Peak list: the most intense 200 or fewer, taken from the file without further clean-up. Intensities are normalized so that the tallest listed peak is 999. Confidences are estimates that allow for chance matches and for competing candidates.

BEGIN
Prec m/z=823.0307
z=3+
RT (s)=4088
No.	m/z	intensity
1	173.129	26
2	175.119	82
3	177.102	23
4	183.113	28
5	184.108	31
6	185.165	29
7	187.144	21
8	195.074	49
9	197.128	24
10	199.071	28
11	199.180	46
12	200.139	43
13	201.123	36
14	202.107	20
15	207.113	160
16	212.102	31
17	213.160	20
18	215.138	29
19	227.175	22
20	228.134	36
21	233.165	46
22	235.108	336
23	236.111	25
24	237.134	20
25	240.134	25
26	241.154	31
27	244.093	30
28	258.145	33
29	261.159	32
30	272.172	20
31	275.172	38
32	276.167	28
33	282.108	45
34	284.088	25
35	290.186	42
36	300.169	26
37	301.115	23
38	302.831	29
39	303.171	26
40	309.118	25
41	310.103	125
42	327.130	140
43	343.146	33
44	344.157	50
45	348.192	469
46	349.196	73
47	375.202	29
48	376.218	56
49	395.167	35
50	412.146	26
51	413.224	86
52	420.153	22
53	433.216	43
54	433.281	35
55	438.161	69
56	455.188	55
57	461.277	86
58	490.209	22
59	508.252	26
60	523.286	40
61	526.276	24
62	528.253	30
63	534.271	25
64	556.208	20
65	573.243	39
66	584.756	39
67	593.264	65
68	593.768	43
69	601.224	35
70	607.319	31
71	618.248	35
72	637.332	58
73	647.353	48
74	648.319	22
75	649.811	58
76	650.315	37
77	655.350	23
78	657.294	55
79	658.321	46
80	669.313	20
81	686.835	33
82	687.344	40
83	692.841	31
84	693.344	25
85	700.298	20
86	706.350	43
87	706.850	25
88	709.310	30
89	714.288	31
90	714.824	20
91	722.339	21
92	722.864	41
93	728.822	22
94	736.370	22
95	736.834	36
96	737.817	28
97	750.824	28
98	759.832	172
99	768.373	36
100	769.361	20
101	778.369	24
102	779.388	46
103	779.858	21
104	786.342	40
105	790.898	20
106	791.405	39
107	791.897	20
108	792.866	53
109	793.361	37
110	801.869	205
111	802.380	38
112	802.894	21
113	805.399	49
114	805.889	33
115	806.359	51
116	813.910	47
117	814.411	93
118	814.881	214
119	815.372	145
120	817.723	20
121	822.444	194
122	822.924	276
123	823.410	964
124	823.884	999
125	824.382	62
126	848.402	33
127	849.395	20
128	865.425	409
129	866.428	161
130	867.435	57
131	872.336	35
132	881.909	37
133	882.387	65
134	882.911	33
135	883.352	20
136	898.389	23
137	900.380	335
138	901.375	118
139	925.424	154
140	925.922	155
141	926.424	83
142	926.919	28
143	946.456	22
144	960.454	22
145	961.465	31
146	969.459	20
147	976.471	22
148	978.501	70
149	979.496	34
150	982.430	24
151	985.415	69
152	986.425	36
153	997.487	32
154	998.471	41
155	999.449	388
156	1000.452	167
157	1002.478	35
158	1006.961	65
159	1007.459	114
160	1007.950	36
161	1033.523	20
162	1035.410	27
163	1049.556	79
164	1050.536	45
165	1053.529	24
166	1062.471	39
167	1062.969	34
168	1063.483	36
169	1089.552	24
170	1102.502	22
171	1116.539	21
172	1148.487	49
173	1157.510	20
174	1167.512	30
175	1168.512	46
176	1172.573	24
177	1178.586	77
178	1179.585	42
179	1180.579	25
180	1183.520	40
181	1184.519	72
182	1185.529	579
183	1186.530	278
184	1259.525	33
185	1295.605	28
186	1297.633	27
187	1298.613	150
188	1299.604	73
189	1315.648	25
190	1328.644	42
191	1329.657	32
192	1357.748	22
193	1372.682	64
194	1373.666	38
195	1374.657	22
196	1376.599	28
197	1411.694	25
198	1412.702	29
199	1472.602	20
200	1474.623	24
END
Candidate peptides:
1) [Delta:H(2)C(2)]-QGDQYSC[Carbamidomethyl]MVGHEALPMNFTQK [probable]
Intensity explained: 24%; Cleavages seen: 17 of 20; Observed mass: 2466.070 Da; Order not fixed by the main ion series: Q1-G2, C7-M8, Q20-K21
Matched peaks:
  184.108 a2
  195.074 b2-NH3
  212.102 b2
  258.145 y2-NH3
  275.172 y2
  301.115 internal GDQ
  309.118 b3-H2O
  310.103 b3-NH3
  327.130 b3
  343.146 internal PMN
  376.218 y3
  395.167 internal GHEA
  413.224 internal ALPM
  433.216 y7++
  438.161 b4-NH3
  455.188 b4
  490.209 internal PMNF
  523.286 y4
  601.224 b5-NH3
  618.248 b5
  637.332 y5
  649.811 y11-NH3++
  650.315 y11-NH3++ M+1
  658.321 y11++
  686.835 y12++
  736.370 y13++
  768.373 y6
  848.402 y7-NH3
  865.425 y7
  866.428 y7 M+1
  867.435 y7 M+2
  881.909 y15++
  925.424 y16++
  925.922 y16++ M+1
  926.424 y16++ M+2
  926.919 y16++ M+3
  961.465 y8-NH3
  978.501 y8
  979.496 y8 M+1
  1006.961 y17++
  1007.459 y17++ M+1
  1049.556 y9
  1062.471 y18-NH3++
  1062.969 y18-NH3++ M+1
  1148.487 y20-NH3++
  1178.586 y10
  1179.585 y10 M+1
  1180.579 y10 M+2
  1297.633 y11-H2O
  1298.613 y11-NH3
  1315.648 y11
  1372.682 y12

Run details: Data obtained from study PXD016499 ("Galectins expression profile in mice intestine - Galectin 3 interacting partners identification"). The material is from Mus musculus. The sample: strain: C57BL/6; material: jejunum enterocytes. The protease here was trypsin. The fragments were produced by HCD.